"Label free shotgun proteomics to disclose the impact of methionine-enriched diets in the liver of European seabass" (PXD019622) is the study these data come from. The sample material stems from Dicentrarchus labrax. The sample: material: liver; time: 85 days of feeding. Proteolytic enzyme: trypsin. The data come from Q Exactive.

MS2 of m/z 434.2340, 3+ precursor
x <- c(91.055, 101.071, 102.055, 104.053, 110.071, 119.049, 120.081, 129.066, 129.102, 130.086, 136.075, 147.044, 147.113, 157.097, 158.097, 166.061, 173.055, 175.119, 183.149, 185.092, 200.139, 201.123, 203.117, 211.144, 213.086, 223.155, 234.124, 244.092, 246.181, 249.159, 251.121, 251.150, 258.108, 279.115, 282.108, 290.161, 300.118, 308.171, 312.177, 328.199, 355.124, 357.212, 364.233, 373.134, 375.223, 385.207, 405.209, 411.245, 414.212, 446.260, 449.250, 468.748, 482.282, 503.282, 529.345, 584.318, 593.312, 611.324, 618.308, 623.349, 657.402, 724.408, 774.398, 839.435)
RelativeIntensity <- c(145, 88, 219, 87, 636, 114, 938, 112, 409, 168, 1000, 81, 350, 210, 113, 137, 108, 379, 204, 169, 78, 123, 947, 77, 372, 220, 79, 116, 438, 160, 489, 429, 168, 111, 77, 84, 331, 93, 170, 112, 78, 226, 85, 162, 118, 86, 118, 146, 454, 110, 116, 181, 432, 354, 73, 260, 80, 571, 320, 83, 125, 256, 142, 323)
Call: YIHIGVDGAEVK
Match confidence: 0.99
Mods: none; Formula: C59H93N15O18; Theoretical neutral mass: 1299.6823 Da; Precursor error: -1.6 ppm; Backbone bonds with an ion: 9 of 11; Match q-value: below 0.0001; From protein: Complement C3 (LOC127354389, A0A8C4HN87); Residues: 453-464; Measured neutral mass: 1299.680 Da; Order not shown by the fragments: Y1-H3
Assignments:
mz,ion
102.055,immonium E
110.071,immonium H
129.102,y1-H2O
130.086,y1-NH3
136.075,immonium Y
147.113,y1
244.092,DGA internal
246.181,y2
249.159,a2
258.108,GAE internal
308.171,HIG internal
357.212,y3-H2O
364.233,IHI internal
373.134,DGAE internal
375.223,y3
385.207,IGVD internal
414.212,b3
446.260,y4
503.282,y5
584.318,b5
618.308,y6
774.398,y8
Further peaks fit a co-eluting peptide: FMSPDIEAVHR, 3+, precursor 434.55. Ions: y1 175.119, b2 279.115, y2 312.177, y3 411.245, y4 482.282, y5 611.324, y6 724.408, y7 839.435